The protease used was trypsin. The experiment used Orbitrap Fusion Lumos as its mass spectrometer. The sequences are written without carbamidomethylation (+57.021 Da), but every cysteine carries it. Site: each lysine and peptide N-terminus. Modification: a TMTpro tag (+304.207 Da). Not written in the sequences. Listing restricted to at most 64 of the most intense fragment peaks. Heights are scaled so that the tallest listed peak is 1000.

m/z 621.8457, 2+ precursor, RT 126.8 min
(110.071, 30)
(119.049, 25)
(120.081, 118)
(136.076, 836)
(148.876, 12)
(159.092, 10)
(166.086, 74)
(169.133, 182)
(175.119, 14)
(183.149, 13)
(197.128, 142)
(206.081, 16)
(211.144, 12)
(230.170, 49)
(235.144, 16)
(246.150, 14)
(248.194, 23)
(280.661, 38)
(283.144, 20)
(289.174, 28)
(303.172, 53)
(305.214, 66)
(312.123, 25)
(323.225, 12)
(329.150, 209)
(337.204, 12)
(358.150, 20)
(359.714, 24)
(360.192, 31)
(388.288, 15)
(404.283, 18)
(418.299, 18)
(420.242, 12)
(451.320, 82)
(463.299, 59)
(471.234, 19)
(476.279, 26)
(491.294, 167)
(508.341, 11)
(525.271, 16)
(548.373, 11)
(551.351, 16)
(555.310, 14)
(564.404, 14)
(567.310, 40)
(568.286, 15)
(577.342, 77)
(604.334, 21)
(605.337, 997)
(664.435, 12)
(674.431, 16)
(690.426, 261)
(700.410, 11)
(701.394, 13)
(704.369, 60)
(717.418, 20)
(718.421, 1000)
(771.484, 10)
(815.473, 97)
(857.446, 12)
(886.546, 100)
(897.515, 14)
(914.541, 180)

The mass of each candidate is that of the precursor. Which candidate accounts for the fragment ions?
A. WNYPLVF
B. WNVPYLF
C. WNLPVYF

C = WNLPVYF.

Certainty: 99%
Peak identities:
120.081,imm(F)
136.076,imm(Y)
159.092,imm(W)
166.086,y1
169.133,PV-CO internal
183.149,LP-CO internal
197.128,PV internal
211.144,LP internal
305.214,cleaved tag
329.150,y2
360.192,PVY internal
463.299,a1
491.294,b1
525.271,y4
577.342,a2
605.337,b2
690.426,a3
700.410,b3-H2O
701.394,b3-NH3
718.421,b3
815.473,b4
886.546,a5
897.515,b5-NH3
914.541,b5